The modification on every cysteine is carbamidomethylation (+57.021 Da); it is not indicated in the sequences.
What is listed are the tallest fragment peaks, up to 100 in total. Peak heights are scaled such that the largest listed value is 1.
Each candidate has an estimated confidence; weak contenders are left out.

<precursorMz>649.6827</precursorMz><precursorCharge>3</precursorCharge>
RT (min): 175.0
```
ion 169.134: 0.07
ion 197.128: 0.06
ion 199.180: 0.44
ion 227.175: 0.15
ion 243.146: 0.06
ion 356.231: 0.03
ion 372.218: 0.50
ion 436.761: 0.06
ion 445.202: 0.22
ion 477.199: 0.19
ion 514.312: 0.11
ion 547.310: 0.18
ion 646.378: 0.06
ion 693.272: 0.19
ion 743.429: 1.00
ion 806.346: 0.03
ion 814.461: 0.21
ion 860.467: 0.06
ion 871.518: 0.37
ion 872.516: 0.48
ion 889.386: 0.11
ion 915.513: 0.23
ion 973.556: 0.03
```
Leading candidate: ILPTYDSELTAPVAESLK (prob. 0.90)
Calculated mass: 1946.0248 Da
Bond coverage: 6 of 17
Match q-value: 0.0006
Fragment annotation:
ion	m/z
y7	743.43
y7(2+)	372.22
a2	199.18
y9	915.51
y8	814.46
internal PTYD	477.20
internal PTYDSE	693.27
y5	547.31
b2	227.18
internal PV-CO	169.13
y6	646.38
internal PV	197.13

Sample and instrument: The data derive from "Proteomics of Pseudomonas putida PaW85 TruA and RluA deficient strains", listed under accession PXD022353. The sample material stems from Pseudomonas putida KT2440. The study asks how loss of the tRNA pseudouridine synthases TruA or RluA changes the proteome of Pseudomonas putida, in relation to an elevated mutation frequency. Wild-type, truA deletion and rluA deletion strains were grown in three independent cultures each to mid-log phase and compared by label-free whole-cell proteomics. Conditions of this sample: strain: PaW85 (KT2440 isogenic); material: whole cells; genotype: truA deletion; medium: M9 glucose + casamino acids; time: mid-log phase. Protein digestion was performed with trypsin. Mass spectrometer: LTQ Orbitrap XL.